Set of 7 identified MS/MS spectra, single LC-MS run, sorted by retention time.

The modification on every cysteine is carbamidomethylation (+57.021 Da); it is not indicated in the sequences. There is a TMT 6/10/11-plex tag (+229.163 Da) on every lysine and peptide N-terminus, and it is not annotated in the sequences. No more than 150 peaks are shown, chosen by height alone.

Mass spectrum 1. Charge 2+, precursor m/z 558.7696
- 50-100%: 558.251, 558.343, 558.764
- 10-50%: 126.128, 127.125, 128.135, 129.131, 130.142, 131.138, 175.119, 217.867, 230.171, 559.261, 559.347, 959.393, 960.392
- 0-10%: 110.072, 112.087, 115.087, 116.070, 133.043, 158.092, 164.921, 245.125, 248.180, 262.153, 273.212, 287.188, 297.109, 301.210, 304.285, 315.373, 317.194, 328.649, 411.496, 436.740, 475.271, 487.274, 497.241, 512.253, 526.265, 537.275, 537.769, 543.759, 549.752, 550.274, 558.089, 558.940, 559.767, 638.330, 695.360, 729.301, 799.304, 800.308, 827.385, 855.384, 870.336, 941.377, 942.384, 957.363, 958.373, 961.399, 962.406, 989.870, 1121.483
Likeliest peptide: GTSYGCSR 99%
Mods: only the fixed ones | Organism: Rattus norvegicus
Labelled peaks:
y1: 175.119
y2: 262.153
y6: 729.301
b1: 287.188
b3: 475.271
b4: 638.330
b5: 695.360
b6: 855.384
y1-NH3: 158.092
y2-NH3: 245.125
immonium R-NH3: 112.087
immonium C(cam): 133.043
intact tag: 230.171
reporter: 126.128
reporter: 127.125
reporter: 128.135
reporter: 129.131
reporter: 130.142
reporter: 131.138

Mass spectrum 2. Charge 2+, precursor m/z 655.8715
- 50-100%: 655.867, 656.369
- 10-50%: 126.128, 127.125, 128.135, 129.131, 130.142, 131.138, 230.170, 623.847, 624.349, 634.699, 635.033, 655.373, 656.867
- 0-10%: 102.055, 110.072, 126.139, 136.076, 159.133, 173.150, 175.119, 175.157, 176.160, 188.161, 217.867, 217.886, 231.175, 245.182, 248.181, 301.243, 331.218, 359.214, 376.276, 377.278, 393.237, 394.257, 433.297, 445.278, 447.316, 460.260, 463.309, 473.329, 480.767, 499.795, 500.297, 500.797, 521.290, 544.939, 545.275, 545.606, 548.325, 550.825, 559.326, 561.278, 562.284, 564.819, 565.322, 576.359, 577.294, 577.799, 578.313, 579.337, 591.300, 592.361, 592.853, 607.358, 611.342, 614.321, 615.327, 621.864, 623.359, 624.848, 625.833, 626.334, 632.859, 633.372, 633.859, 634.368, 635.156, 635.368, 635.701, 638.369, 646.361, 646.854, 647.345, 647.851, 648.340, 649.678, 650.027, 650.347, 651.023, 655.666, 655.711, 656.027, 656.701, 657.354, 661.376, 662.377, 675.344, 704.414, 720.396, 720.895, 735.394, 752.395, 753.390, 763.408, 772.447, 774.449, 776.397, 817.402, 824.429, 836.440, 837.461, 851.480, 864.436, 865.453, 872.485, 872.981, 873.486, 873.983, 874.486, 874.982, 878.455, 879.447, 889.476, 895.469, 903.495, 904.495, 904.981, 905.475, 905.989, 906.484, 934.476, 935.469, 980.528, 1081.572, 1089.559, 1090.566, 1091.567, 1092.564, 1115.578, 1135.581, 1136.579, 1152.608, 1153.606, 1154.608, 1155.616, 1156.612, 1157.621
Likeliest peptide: TEFQEAK 90%
Mods: only the fixed ones
Labelled peaks:
y1: 376.276
y2: 447.316
y3: 576.359
y4: 704.414
y5: 851.480
y6: 980.528
b1: 331.218
b2: 460.260
b4: 735.394
b5: 864.436
b6: 935.469
y3-NH3: 559.326
a3: 579.337
a5: 836.440
immonium E: 102.055
intact tag: 230.170
reporter: 126.128
reporter: 127.125
reporter: 128.135
reporter: 129.131
reporter: 130.142
reporter: 131.138
intact tag+i: 231.175
y1+i: 377.278

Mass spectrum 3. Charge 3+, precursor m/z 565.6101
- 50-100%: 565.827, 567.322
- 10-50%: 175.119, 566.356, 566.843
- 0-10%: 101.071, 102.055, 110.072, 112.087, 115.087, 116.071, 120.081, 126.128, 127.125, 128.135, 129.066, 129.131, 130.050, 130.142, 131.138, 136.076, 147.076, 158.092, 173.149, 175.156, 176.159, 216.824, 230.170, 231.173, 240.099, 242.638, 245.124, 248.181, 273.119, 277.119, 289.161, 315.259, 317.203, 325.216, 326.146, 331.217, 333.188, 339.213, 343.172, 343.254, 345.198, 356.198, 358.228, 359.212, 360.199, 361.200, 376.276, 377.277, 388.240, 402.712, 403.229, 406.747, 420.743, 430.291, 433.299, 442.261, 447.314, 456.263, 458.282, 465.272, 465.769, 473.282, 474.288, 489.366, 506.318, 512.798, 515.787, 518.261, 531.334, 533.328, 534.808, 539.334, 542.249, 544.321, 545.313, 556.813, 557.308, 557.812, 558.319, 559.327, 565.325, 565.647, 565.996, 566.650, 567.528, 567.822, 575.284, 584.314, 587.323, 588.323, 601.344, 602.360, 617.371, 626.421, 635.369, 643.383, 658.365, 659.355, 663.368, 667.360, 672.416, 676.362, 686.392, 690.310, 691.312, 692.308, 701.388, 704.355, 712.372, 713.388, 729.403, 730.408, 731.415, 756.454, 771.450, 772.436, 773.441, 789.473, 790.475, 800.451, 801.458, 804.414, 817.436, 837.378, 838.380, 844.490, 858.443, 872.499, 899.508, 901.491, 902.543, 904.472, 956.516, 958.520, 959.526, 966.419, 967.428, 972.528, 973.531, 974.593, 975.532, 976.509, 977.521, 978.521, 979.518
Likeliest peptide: QCGDFEQQLANR 99%
Mods: only the fixed ones | Organism: Rattus norvegicus
Labelled peaks:
y1: 175.119
y2: 289.161
y3: 360.199
y4: 473.282
y5: 601.344
y6: 729.403
y7: 858.443
b1: 358.228
b2: 518.261
b3: 575.284
b4: 690.310
b5: 837.378
b6: 966.419
y1-NH3: 158.092
y3-NH3: 343.172
y4-NH3: 456.263
y5-NH3: 584.314
y6-NH3: 712.372
immonium Q: 101.071
immonium E: 102.055
immonium R-NH3: 112.087
immonium F: 120.081
intact tag: 230.170
reporter: 126.128
reporter: 127.125
reporter: 128.135
reporter: 129.131
reporter: 130.142
reporter: 131.138
intact tag+i: 231.173
y3+i: 361.200
y4+i: 474.288
b4+i: 691.312
y6+i: 730.408
b5+i: 838.380
b6+i: 967.428

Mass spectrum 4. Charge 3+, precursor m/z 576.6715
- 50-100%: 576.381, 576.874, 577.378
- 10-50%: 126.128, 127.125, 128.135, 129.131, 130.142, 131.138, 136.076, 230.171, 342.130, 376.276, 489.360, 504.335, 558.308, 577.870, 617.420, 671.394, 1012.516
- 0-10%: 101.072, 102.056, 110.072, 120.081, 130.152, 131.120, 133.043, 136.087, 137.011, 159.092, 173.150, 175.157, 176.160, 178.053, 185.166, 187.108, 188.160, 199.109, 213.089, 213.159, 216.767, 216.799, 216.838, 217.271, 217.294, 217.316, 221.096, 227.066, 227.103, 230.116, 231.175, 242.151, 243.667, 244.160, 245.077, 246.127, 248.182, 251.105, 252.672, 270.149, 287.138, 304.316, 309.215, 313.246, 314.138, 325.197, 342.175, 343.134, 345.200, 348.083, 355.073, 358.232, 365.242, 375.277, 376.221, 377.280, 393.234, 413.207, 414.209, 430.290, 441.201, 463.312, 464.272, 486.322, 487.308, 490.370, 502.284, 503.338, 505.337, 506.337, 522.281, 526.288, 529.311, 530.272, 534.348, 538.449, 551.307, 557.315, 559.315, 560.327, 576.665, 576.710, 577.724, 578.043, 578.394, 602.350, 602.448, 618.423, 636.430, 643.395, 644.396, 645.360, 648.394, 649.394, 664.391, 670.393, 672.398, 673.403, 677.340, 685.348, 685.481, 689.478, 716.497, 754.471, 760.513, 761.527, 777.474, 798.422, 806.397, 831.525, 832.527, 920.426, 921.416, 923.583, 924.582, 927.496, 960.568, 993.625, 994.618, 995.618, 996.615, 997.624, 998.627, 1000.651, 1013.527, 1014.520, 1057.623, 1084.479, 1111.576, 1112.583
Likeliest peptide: QEAIPEDVIQK 99%
Mods: only the fixed ones | Organism: Rattus norvegicus
Labelled peaks:
y1: 376.276
y2: 504.335
y2(2+): 252.672
y3: 617.420
y3(2+): 309.215
y4: 716.497
y5: 831.525
y6: 960.568
y7: 1057.623
y7(2+): 529.311
b1: 358.232
b3: 558.308
b4: 671.394
b7: 1012.516
b8: 1111.576
y2-H2O: 486.322
y2-NH3: 487.308
y2-NH3(2+): 244.160
int PED: 342.130
int PEDV: 441.201
immonium Q: 101.072
immonium E: 102.056
intact tag: 230.171
reporter: 126.128
reporter: 127.125
reporter: 128.135
reporter: 129.131
reporter: 130.142
reporter: 131.138
intact tag+i: 231.175
int PED+i: 343.134
y1+i: 377.280
y2+i: 505.337
y2+2i: 506.337
b3+i: 559.315
y3+i: 618.423
b4+i: 672.398
b4+2i: 673.403
y5+i: 832.527
b7+i: 1013.527
b8+i: 1112.583

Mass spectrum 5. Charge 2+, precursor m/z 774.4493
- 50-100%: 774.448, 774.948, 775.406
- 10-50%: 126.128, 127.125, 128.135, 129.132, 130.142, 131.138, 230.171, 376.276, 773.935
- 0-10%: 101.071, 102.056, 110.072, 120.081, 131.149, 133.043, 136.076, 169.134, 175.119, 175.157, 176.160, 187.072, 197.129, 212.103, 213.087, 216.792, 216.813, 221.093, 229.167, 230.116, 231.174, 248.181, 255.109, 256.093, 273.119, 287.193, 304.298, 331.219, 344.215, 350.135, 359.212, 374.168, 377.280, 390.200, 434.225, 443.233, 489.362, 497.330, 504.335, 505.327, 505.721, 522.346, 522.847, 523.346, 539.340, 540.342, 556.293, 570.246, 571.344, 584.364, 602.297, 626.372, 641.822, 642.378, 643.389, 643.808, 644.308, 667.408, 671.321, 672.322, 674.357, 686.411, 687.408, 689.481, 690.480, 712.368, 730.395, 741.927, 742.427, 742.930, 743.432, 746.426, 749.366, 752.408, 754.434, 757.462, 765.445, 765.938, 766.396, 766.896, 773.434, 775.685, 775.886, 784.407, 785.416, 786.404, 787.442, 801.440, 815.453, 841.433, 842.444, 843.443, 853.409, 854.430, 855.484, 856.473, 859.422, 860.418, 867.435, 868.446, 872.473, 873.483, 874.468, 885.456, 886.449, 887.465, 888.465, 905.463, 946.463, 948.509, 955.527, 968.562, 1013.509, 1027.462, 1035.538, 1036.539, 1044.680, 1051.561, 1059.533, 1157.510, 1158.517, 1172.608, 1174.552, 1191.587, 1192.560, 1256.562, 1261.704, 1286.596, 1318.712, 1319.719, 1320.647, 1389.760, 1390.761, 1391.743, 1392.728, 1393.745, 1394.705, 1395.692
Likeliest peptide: GPLSCDSILK 99%
Mods: only the fixed ones | Organism: Rattus norvegicus
Labelled peaks:
y1: 376.276
y2: 489.362
y4: 689.481
y7: 1051.561
y9: 1261.704
b1: 287.193
b3: 497.330
b4: 584.364
b6: 859.422
b7: 946.463
b8: 1059.533
b9: 1172.608
precursor-H2O(2+): 765.445
precursor(2+): 774.448
immonium C(cam): 133.043
intact tag: 230.171
reporter: 126.128
reporter: 127.125
reporter: 128.135
reporter: 129.132
reporter: 130.142
reporter: 131.138
reporter: 131.149
intact tag+i: 231.174
y1+i: 377.280
y4+i: 690.480
precursor(2+)+i: 774.948
b6+i: 860.418

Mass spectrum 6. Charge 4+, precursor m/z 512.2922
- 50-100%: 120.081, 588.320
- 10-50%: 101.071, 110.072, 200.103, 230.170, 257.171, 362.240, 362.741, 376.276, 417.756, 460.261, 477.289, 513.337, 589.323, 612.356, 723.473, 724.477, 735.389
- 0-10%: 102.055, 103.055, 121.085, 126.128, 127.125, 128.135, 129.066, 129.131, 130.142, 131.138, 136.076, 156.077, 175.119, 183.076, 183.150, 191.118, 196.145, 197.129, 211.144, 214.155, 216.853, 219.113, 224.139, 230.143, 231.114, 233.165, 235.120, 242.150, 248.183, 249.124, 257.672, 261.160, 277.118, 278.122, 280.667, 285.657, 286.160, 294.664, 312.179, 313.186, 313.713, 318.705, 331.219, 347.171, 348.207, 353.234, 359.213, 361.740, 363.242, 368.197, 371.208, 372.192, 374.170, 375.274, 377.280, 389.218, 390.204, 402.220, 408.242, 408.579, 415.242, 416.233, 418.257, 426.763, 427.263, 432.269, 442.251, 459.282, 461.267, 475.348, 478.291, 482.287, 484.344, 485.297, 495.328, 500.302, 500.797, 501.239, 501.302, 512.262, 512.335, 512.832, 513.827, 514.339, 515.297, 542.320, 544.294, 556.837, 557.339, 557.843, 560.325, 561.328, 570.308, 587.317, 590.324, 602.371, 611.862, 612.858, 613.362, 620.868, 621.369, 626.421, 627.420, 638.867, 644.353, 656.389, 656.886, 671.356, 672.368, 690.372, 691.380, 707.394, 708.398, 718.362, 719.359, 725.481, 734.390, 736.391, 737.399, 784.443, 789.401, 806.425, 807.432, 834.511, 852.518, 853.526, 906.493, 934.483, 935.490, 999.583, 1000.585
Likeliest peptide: ETQFAQIFEPLHK 99%
Mods: only the fixed ones
Labelled peaks:
y1: 376.276
y2(2+): 257.171
y3: 626.421
y3(2+): 313.713
y4: 723.473
y4(2+): 362.240
y5: 852.518
y5(2+): 426.763
y6: 999.583
y7(2+): 556.837
y8(2+): 620.868
y9(2+): 656.389
b1: 359.213
b2: 460.261
b3: 588.320
b4: 735.389
b5: 806.425
b6: 934.483
y2-H2O: 495.328
y5-H2O: 834.511
y5-H2O(2+): 417.756
y8-H2O(2+): 611.862
y8-NH3(2+): 612.356
b2-H2O: 442.251
b3-H2O: 570.308
b4-NH3: 718.362
b5-NH3: 789.401
a1: 331.219
a2: 432.269
a3: 560.325
a4: 707.394
a6: 906.493
int PL-CO: 183.150
int FA-CO: 191.118
int AQ: 200.103
int PL: 211.144
int QI-CO: 214.155
int FA: 219.113
int IF-CO: 233.165
int QI: 242.150
int FE-CO: 249.124
int IF: 261.160
int FE: 277.118
int AQI: 313.186
int QFA: 347.171
int IFE-H2O: 372.192
int FEP: 374.170
int QIF: 389.218
int IFE: 390.204
immonium Q: 101.071
immonium E: 102.055
immonium H: 110.072
immonium F: 120.081
intact tag: 230.170
reporter: 126.128
reporter: 127.125
reporter: 128.135
reporter: 129.131
reporter: 130.142
reporter: 131.138
immonium F+i: 121.085
y2(2+)+i: 257.672
int FE+i: 278.122
y4(2+)+i: 362.741
y4(2+)+2i: 363.242
y1+i: 377.280
y5-H2O(2+)+i: 418.257
y5(2+)+i: 427.263
b2+i: 461.267
y7(2+)+i: 557.339
y7(2+)+2i: 557.843
a3+i: 561.328
b3+i: 589.323
b3+2i: 590.324
y8-NH3(2+)+i: 612.858
y8-NH3(2+)+2i: 613.362
y8(2+)+i: 621.369
y3+i: 627.420
y9(2+)+i: 656.886
a4+i: 708.398
b4-NH3+i: 719.359
y4+i: 724.477
y4+2i: 725.481
b4+i: 736.391
b4+2i: 737.399
b5+i: 807.432
y5+i: 853.526
b6+i: 935.490
y6+i: 1000.585

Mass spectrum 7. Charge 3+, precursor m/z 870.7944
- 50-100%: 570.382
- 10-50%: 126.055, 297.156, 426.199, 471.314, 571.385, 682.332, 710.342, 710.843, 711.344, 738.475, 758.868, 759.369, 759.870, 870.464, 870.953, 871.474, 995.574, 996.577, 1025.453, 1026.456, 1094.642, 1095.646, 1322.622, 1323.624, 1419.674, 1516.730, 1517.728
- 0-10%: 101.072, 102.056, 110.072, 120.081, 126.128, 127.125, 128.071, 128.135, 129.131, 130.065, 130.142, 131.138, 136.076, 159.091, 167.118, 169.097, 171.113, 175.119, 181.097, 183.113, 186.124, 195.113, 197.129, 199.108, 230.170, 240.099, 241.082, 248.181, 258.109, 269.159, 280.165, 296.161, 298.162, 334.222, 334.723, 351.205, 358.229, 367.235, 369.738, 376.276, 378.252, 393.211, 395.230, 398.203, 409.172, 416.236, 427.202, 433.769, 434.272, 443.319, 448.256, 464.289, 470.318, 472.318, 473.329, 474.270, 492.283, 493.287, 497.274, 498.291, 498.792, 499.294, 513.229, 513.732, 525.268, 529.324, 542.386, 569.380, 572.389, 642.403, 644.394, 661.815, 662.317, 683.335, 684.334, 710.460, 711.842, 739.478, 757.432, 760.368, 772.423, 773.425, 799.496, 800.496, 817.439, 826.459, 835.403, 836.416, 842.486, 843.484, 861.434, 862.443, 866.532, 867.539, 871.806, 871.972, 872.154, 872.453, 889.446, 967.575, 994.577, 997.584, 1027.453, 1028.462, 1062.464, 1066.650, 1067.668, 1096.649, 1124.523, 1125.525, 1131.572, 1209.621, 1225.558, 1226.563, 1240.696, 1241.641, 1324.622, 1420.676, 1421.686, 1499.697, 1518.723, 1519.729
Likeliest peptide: GAIVPAQEVPPPTVPMDYSWAR 99%
Mods: only the fixed ones | Organism: Rattus norvegicus
Labelled peaks:
y1: 175.119
y5: 682.332
y8: 1025.453
y8(2+): 513.229
y9: 1124.523
y10: 1225.558
y11: 1322.622
y11(2+): 661.815
y12: 1419.674
y12(2+): 710.342
y13: 1516.730
y13(2+): 758.868
b2: 358.229
b3: 471.314
b4: 570.382
b6: 738.475
b7: 866.532
b8: 995.574
b9: 1094.642
y13-NH3: 1499.697
a3: 443.319
a4: 542.386
a8: 967.575
a9: 1066.650
int PP-CO: 167.118
int PA: 169.097
int PT-CO: 171.113
int PT-H2O: 181.097
int PP: 195.113
int VP: 197.129
int PT: 199.108
int QE-H2O: 240.099
int QE: 258.109
int PPT: 296.161
int PAQ: 297.156
int PPPT: 393.211
int PPTV: 395.230
int PAQE: 426.199
int PPPTV: 492.283
int PAQEV: 525.268
immonium Q: 101.072
immonium E: 102.056
immonium Y: 136.076
immonium W: 159.091
intact tag: 230.170
reporter: 126.128
reporter: 127.125
reporter: 128.135
reporter: 129.131
reporter: 130.142
reporter: 131.138
int PAQ+i: 298.162
int PAQE+i: 427.202
b3+i: 472.318
int PPPTV+i: 493.287
y8(2+)+i: 513.732
b4+i: 571.385
b4+2i: 572.389
y11(2+)+i: 662.317
y5+i: 683.335
y5+2i: 684.334
y12(2+)+i: 710.843
y12(2+)+2i: 711.344
y12(2+)+3i: 711.842
b6+i: 739.478
y13(2+)+i: 759.369
y13(2+)+2i: 759.870
y13(2+)+3i: 760.368
b7+i: 867.539
b8+i: 996.577
b8+2i: 997.584
y8+i: 1026.456
y8+2i: 1027.453
y8+3i: 1028.462
b9+i: 1095.646
b9+2i: 1096.649
y9+i: 1125.525
y10+i: 1226.563
y11+i: 1323.624
y11+2i: 1324.622
y12+i: 1420.676
y12+2i: 1421.686
y13+i: 1517.728
y13+2i: 1518.723
y13+3i: 1519.729

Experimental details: Source species: Rattus norvegicus. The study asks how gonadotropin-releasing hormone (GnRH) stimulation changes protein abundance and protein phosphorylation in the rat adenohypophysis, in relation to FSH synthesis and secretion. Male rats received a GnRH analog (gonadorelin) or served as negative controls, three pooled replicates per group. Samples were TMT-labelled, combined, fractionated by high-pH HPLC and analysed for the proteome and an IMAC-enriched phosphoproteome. The digesting enzyme was trypsin. Which instrument and fragmentation? Q Exactive HF and HCD.